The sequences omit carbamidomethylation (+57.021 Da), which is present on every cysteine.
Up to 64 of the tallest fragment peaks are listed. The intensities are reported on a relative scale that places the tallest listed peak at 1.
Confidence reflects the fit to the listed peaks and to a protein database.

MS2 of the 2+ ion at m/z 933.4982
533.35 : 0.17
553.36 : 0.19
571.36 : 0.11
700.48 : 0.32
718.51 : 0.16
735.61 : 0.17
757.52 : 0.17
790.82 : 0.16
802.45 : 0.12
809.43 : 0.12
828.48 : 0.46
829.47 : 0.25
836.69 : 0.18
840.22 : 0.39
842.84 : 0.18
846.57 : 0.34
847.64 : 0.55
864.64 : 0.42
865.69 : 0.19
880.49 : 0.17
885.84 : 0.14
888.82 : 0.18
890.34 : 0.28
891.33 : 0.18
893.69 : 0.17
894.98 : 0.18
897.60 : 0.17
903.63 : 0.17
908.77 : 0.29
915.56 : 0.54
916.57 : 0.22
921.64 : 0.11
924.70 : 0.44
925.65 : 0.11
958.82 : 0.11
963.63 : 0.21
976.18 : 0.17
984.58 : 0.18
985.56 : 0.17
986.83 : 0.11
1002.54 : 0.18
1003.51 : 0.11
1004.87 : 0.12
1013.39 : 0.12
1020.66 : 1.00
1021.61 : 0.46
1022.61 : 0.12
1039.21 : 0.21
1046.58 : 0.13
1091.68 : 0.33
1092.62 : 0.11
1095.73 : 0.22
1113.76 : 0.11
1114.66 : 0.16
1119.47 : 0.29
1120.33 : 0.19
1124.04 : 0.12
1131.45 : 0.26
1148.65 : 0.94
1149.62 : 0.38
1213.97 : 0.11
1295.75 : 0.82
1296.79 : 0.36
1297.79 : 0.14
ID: ATIGDIFGAGVETTTSVVK (prob. 0.99)
Modified residues: none; Chemical formula: C82H136N20O29; Theoretical neutral mass: 1864.9782 Da; Mass error: +1.9 ppm; Bond coverage: 9 of 18; Source protein: Steroid 17-alpha-hydroxylase/17,20 lyase (CYP17A1, Q95328); Protein's organism: Equus caballus; Measured neutral mass: 1864.982 Da
Fragment annotation: 1020.66 = y10; 1148.65 = y12; 1295.75 = y13; 847.64 = y17^2; 1021.61 = y10 iso1; 828.48 = b9-H2O; 924.70 = precursor-H2O^2; 864.64 = y8; 1149.62 = y12 iso1; 1296.79 = y13 iso1; 846.57 = b9; 1091.68 = y11; 700.48 = b7-H2O; 829.47 = b9-H2O iso1; 963.63 = y9; 553.36 = b6-H2O; 865.69 = y8 iso1; 1002.54 = b11; 984.58 = b11-H2O; 533.35 = y5; 757.52 = b8-H2O; 903.63 = b10; 735.61 = y7; 718.51 = b7 or y7-NH3; 1003.51 = b11 iso1; 1092.62 = y11 iso1; 571.36 = b6

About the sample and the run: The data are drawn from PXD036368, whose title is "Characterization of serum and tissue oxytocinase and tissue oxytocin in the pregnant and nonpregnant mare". The sample material stems from Equus caballus. Tissue homogenized in RIPA buffer, SDS-PAGE, gel bands excised, in-gel trypsin digestion; nanoLC on PepMap C18 with a 60 min gradient, Orbitrap Fusion positive mode, DDA with CID ion-trap MS/MS. Protease: trypsin. Instrument of acquisition: Orbitrap Fusion. Expect fragment mass errors of up to 0.5 m/z.